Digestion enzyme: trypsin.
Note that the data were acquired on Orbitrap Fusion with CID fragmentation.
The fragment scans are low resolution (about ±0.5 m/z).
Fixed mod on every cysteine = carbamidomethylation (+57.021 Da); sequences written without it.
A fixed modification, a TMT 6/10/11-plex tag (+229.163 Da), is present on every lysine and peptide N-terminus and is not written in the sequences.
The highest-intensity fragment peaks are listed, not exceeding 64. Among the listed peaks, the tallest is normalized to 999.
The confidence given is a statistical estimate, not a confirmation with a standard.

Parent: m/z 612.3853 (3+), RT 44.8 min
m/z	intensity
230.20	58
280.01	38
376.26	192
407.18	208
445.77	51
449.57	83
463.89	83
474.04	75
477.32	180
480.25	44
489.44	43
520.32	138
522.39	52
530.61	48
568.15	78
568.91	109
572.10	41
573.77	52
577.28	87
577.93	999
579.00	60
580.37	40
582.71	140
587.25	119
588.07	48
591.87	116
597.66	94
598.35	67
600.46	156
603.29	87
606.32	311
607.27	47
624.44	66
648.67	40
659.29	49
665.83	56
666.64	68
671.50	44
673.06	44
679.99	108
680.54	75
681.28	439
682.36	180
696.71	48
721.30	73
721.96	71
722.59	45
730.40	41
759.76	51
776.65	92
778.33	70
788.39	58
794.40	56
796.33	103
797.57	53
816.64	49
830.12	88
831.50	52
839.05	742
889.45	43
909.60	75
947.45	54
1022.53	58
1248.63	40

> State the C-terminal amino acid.
K, that is, lysine.

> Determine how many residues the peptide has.
The peptide has 10 residues.

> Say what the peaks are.
376.26 is y(1) | 477.32 is y(2) | 624.44 is y(3) | 681.28 is y(4) | 796.33 is y(5) | 1022.53 is y(7) | 1248.63 is y(9) | 587.25 is b(1) | 407.18 is b(3) 2+ | 463.89 is b(4) 2+ | 520.32 is b(5) 2+ | 577.93 is b(6) 2+ | 679.99 is b(8) 2+ | 730.40 is b(9) 2+ | 568.91 is b(6)-H2O 2+ | 597.66 is b(7)-H2O 2+ or b(7)-NH3 2+ | 588.07 is b(1) isotope | 682.36 is y(4) isotope

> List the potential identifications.
KPEILDGFTK (0.99)

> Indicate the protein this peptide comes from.
Oligoribonuclease (orn, Q8XDP0), residues 145 to 154.

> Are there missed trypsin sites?
No.

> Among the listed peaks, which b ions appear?
b1, b3, b4, b5, b6, b8 and b9.

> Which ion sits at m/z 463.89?
Peak m/z 463.89 -> b(4) 2+: the first 4 residues (KPEI), charge 2+.